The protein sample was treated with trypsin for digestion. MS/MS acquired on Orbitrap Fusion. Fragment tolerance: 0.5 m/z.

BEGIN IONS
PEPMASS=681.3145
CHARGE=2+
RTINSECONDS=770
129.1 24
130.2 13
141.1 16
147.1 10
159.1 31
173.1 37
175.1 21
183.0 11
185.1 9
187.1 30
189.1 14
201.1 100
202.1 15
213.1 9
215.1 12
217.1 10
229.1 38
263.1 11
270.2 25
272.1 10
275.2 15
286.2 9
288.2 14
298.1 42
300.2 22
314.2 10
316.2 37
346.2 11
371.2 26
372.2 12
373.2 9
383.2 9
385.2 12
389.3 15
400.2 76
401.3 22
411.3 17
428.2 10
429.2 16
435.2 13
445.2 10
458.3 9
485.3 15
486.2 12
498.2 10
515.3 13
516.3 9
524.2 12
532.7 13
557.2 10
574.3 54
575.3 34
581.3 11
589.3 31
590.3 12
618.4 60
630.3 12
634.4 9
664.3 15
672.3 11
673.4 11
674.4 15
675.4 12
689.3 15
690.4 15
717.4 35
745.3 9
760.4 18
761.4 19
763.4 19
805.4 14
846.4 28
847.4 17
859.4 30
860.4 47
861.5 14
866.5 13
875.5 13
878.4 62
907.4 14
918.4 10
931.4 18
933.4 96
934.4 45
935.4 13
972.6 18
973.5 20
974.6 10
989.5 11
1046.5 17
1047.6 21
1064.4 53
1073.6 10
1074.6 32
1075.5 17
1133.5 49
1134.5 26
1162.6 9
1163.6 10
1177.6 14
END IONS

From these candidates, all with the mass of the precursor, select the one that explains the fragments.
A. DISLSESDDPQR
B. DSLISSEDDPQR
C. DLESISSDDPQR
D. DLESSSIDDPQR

Selected: A, DISLSESDDPQR. Matched ions (b and y): 14 for A, 12 for B, 9 for C and 9 for D.

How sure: 99%
Peaks accounted for: y1 175.1; a2 201.1; b2 229.1; y2-NH3 286.2; a3 288.2; b3-H2O 298.1; b3 316.2; y3-NH3 383.2; y3 400.2; b4-H2O 411.3; b4 429.2; y4-NH3 or b5-H2O 498.2; y4 515.3; b5 516.3; y5 630.3; precursor-H2O++ 672.3; y6 717.4; y7 846.4; y8 933.4; y8 isotope 934.4; y9 1046.5; y10 1133.5; y10 isotope 1134.5